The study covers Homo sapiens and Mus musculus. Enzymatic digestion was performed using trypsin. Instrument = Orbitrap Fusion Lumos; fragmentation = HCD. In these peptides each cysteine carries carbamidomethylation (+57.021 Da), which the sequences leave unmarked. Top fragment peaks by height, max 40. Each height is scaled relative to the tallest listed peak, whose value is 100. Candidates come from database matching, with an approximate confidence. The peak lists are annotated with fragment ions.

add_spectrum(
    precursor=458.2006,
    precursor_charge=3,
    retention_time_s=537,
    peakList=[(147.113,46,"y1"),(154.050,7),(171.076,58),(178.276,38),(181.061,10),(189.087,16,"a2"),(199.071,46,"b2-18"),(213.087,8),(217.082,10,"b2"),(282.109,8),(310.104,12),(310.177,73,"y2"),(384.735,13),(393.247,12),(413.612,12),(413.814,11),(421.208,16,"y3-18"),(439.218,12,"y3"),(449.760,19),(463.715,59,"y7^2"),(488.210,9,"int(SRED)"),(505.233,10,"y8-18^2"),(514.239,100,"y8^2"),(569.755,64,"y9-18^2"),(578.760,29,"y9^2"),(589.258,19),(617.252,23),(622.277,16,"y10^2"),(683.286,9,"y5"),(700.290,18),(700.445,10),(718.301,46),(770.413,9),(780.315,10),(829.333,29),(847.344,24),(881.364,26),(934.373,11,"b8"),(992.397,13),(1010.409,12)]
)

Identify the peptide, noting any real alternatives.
{"ESETSREDEYK": "99%"}

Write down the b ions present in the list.
b2 and b8.

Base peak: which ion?
That's y8^2 at m/z 514.239, in other words the last 8 residues (TSREDEYK), charge 2+.